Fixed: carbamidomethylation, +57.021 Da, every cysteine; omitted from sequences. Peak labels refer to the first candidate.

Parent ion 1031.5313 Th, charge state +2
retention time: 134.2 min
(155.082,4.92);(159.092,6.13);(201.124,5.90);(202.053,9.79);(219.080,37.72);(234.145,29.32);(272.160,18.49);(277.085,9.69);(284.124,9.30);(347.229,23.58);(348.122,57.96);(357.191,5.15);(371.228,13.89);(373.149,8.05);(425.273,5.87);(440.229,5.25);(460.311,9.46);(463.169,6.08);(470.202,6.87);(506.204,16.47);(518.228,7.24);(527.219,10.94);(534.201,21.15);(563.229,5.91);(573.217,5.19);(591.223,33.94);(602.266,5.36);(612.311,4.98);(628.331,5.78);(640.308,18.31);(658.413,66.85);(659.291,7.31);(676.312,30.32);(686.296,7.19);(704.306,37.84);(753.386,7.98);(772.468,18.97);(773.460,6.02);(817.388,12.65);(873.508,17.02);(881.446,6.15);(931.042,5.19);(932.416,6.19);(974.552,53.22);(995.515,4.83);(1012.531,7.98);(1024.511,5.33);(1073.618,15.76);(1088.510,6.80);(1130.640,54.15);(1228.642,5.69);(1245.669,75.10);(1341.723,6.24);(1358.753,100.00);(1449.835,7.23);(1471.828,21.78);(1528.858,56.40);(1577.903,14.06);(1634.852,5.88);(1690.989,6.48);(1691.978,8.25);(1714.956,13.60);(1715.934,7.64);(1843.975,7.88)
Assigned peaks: y2 = 234.145; y3 = 347.229; y4 = 460.311; y6 = 658.413; y8 = 873.508; y9 = 974.552; y10 = 1073.618; y11 = 1130.640; y12 = 1245.669; y13 = 1358.753; y14 = 1471.828; y15 = 1528.858; y17 = 1843.975; b2 = 219.080; b3 = 348.122; b4 = 534.201; b5 = 591.223; b6 = 704.306; b7 = 817.388; b8 = 932.416; b10 = 1088.510; y12-NH3 = 1228.642; y13-NH3 = 1341.723; b2-CH4SO = 155.082; b3-CH4SO = 284.124; b4-CH4SO = 470.202; b5-H2O = 573.217; b6-CH4SO = 640.308; b6-H2O = 686.296; b10-CH4SO = 1024.511; a4 = 506.204; a5 = 563.229; a6 = 676.312; M[Oxidation]E internal = 277.085; WGI internal = 357.191; EWG internal = 373.149; PTLI internal = 425.273; imm(W) = 159.092
Likeliest peptide: AM[Oxidation]EWGILDGVTTNPTLISK
Confidence: 0.99
Alternative assignments: none close
Modified residues: oxidation on M2
Monoisotopic mass: 2061.0452 Da
Matched intensity: 80%
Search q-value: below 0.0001
Measured neutral mass: 2061.048 Da
Probably co-isolated: TVAVIGAGNVGEHVASLILLK (2+, m/z 1031.11): b2 = 201.124; b3 = 272.160; b4 = 371.228; y14 = 1449.835; y16 = 1577.903; y17 = 1690.989

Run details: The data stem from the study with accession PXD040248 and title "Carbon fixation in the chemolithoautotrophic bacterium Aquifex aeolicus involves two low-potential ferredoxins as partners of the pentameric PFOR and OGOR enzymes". The sample was obtained from Aquifex aeolicus. Proteolysis was carried out with trypsin. MS instrument: Q Exactive | fragmentation: HCD.